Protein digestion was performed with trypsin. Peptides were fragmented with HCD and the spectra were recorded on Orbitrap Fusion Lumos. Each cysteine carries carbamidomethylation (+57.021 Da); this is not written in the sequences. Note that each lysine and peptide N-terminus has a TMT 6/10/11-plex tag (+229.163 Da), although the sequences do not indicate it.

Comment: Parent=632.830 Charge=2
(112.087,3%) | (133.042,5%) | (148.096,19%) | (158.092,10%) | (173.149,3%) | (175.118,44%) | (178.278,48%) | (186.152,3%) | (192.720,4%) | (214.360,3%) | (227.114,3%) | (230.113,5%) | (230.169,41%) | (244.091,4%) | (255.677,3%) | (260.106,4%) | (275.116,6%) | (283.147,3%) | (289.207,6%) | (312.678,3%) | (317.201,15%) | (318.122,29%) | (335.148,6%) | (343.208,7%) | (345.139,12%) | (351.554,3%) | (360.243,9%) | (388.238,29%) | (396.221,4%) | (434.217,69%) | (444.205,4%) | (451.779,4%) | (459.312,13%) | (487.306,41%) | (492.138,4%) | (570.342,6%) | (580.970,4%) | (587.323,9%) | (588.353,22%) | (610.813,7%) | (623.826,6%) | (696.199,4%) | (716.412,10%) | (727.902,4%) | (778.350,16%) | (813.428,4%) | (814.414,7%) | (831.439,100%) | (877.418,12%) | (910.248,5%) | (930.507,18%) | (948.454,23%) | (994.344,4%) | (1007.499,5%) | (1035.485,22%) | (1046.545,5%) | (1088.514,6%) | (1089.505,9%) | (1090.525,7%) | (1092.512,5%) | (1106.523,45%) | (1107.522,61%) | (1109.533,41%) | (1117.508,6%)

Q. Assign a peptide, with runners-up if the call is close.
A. SAVTQDVCR (99%)

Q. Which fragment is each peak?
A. [(112.087, "immonium R-NH3"), (133.042, "immonium C(cam)"), (158.092, "y1-NH3"), (175.118, "y1"), (230.113, "int TQ"), (230.169, "intact tag"), (244.091, "int QD"), (260.106, "int VC"), (289.207, "a1"), (317.201, "b1"), (318.122, "y2-NH3"), (335.148, "y2"), (345.139, "int TQD"), (360.243, "a2"), (388.238, "b2"), (434.217, "y3"), (444.205, "int VTQD"), (459.312, "a3"), (487.306, "b3"), (570.342, "b4-H2O"), (588.353, "b4"), (623.826, "precursor-H2O^2+"), (716.412, "b5"), (778.350, "y6"), (813.428, "b6-H2O"), (814.414, "b6-NH3"), (831.439, "b6"), (877.418, "y7"), (930.507, "b7"), (948.454, "y8")]

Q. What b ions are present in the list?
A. b1, b2, b3, b4, b5, b6 and b7.